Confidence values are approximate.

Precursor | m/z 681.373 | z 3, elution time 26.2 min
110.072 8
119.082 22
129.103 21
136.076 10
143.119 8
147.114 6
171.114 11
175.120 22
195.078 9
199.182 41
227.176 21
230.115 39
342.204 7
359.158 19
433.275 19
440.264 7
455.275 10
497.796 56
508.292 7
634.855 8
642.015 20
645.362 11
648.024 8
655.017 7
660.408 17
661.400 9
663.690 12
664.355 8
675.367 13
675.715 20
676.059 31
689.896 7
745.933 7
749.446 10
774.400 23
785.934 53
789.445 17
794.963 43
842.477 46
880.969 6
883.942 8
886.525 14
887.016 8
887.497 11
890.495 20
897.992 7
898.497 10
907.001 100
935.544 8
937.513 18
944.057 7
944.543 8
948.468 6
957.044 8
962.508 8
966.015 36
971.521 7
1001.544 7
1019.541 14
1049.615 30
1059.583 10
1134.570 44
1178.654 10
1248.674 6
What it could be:
1) TQEIGQRVDKLEEEIVR	0.99
Modified residues: none
Monoisotopic mass: 2041.0804 Da
Share of listed intensity explained: 34%
Bond coverage: 8 of 16
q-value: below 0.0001
Protein's organism: Acididesulfobacillus acetoxydans
Observed mass: 2041.097 Da
Interpreted peaks:
110.072 8 ?
119.082 22 ?
129.103 21 ?
136.076 10 ?
143.119 8 ?
147.114 6 ?
171.114 11 ?
175.120 22 y1
195.078 9 ?
199.182 41 ?
227.176 21 ?
230.115 39 b2
342.204 7 int. EIV
359.158 19 b3
433.275 19 ?
440.264 7 ?
455.275 10 ?
497.796 56 ?
508.292 7 y8^2
634.855 8 b11^2
642.015 20 ?
645.362 11 y5
648.024 8 ?
655.017 7 ?
660.408 17 ?
661.400 9 ?
663.690 12 ?
664.355 8 ?
675.367 13 prec-H2O^3
675.715 20 ?
676.059 31 ?
689.896 7 ?
745.933 7 ?
749.446 10 ?
774.400 23 y6
785.934 53 y13^2
789.445 17 ?
794.963 43 ?
842.477 46 y14^2
880.969 6 ?
883.942 8 ?
886.525 14 ?
887.016 8 ?
887.497 11 y7
890.495 20 ?
897.992 7 y15-H2O^2
898.497 10 y15-NH3^2
907.001 100 y15^2
935.544 8 ?
937.513 18 ?
944.057 7 ?
944.543 8 ?
948.468 6 ?
957.044 8 ?
962.508 8 y16-NH3^2
966.015 36 ?
971.521 7 ?
1001.544 7 ?
1019.541 14 ?
1049.615 30 ?
1059.583 10 ?
1134.570 44 ?
1178.654 10 ?
1248.674 6 ?
Probable second peptide in the scan: LGAGRPLGLVDEVGRLPAPR [z=3] - b2 171.114, y4 440.264, b5 455.275, b11 1049.615, b12 1178.654

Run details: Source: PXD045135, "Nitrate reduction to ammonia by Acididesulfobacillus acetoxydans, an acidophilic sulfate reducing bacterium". Sample from Acididesulfobacillus acetoxydans. Acididesulfobacillus acetoxydans, an acidophilic sulfate reducer, was grown with nitrate or sulfate as electron acceptor to find enzymes of dissimilatory nitrate reduction to ammonium. Comparative proteomics of four biological replicates per condition was performed. Digestion enzyme: trypsin. The spectra come from Orbitrap Exploris 480, and fragmentation was by HCD.